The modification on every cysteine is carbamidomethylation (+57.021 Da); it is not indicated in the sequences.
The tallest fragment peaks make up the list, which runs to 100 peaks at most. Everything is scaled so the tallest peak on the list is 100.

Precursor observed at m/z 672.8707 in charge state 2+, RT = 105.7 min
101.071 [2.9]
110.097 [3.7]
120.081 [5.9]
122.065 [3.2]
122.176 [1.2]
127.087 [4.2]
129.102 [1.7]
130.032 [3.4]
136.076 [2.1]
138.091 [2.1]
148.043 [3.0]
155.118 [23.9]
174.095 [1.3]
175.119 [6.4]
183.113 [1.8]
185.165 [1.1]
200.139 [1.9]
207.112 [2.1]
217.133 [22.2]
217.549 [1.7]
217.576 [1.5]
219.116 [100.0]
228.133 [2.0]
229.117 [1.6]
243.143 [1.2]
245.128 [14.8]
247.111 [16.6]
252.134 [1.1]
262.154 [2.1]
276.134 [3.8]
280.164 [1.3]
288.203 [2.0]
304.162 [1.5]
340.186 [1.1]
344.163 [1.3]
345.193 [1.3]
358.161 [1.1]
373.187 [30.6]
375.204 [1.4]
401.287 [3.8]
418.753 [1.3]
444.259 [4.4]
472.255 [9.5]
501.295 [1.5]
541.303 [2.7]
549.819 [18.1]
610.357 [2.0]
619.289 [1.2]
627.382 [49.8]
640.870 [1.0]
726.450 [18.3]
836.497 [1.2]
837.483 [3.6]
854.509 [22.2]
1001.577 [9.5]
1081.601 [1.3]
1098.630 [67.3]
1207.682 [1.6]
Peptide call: M[+15.9949]VPFQVPEILR
Match probability: 99%
Next best: none in contention
PTMs: oxidation on M1; Chemical formula: C62H101N15O16S; Calculated mass: 1343.7271 Da; Error: -0.2 ppm; Bond coverage: 8 of 10; Protein match: ATP-dependent RNA helicase DHX30 (DHX30, Q7L2E3); Measured neutral mass: 1343.727 Da; Stretches of unproven order: M1-V2, P7-E8
Labelled peaks: 101.07 is Imm-Q; 120.08 is Imm-F; 175.12 is y1; 183.11 is b2-CH4SO; 200.14 is internal QV-CO; 217.13 is internal PF-CO; 219.12 is a2; 228.13 is internal QV; 245.13 is internal PF; 247.11 is b2; 276.13 is internal FQ; 280.16 is b3-CH4SO; 288.20 is y2; 340.19 is internal PEI; 344.16 is b3; 373.19 is internal PFQ; 375.20 is internal FQV; 401.29 is y3; 418.75 is y7-H2O^2; 472.26 is internal VPFQ; 501.30 is y8^2; 541.30 is y9-NH3^2; 549.82 is y9^2; 610.36 is y5-NH3; 619.29 is b5; 627.38 is y5; 640.87 is prec-CH4SO^2; 726.45 is y6; 836.50 is y7-H2O; 837.48 is y7-NH3; 854.51 is y7; 1001.58 is y8; 1081.60 is y9-NH3; 1098.63 is y9

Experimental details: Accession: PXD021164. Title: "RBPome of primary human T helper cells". Species sampled: Homo sapiens. Recorded for this sample: material: CD4+ T helper cells (TH0 culture); treatment: UV crosslinking; extract: oligo-dT RNA interactome capture eluate, RNase treated. The proteins had been digested by trypsin. The peptide ions were fragmented by HCD; the mass spectrometer was Q Exactive HF.